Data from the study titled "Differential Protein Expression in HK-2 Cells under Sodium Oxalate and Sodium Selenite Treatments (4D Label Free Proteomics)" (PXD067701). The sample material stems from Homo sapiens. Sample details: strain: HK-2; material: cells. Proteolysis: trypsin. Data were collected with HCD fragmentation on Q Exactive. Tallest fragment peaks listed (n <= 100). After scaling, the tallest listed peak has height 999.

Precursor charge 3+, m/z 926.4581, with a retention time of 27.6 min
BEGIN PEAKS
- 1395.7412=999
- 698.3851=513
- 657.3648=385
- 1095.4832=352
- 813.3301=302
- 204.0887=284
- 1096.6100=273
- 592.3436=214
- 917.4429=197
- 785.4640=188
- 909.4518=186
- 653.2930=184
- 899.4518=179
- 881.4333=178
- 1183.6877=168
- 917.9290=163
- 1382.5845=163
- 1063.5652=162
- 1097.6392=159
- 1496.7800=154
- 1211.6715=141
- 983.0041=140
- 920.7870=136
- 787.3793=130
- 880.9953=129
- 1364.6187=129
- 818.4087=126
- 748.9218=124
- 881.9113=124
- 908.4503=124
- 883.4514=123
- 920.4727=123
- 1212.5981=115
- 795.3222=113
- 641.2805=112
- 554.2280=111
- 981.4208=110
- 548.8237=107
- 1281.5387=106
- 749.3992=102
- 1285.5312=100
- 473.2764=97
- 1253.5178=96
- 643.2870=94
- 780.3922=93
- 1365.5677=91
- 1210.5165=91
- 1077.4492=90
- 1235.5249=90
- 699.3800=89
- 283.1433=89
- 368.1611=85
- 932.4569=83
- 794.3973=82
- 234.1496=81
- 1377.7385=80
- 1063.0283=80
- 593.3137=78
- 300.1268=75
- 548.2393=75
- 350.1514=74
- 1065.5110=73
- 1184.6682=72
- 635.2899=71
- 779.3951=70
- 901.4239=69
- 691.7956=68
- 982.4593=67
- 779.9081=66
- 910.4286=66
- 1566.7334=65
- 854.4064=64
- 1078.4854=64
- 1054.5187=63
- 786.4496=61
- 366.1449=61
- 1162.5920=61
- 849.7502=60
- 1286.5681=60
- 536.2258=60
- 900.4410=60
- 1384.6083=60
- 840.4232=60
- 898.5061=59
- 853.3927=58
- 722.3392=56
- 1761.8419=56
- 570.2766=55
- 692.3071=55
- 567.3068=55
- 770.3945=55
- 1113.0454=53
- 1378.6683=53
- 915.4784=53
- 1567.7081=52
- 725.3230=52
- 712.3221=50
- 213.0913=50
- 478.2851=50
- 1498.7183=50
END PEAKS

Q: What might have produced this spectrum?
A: ETHGEVC(+57.02)PANWTPDSPTIKPSPAASK, probability 0.99

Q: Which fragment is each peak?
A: 1395.7412 (y14), 698.3851 (y14 2+), 657.3648 (y7), 1095.4832 (b10), 813.3301 (b7), 204.0887 (b4-H2O 2+), 592.3436 (y12 2+), 785.4640 (y8), 653.2930 (b6), 1183.6877 (y12), 1382.5845 (b12), 1496.7800 (y15), 983.0041 (y19 2+), 920.7870 (parent-NH3 3+), 748.9218 (y15 2+), 795.3222 (b7-H2O), 641.2805 (b11 2+), 554.2280 (b5), 981.4208 (b9), 548.8237 (y11 2+), 1281.5387 (b11), 473.2764 (y5), 1365.5677 (b12-NH3), 1077.4492 (b10-H2O), 283.1433 (int PAN), 368.1611 (b3), 234.1496 (y2), 1377.7385 (y14-H2O), 1063.0283 (y20 2+), 548.2393 (b10 2+), 350.1514 (b3-H2O), 635.2899 (b6-H2O), 691.7956 (b12 2+), 1054.5187 (y20-NH3 2+), 536.2258 (b5-H2O), 570.2766 (int PANWT), 213.0913 (b4 2+)

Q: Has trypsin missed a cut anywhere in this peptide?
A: No, none.

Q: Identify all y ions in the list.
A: y2, y5, y7, y8, y11, y12, y14, y15, y19 and y20.

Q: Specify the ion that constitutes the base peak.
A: At m/z 1395.7412: y14, corresponding to the last 14 residues (PDSPTIKPSPAASK), charge 1+.

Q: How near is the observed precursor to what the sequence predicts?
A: Using the theoretical m/z of 926.4448, one obtains an error of +14.3 ppm.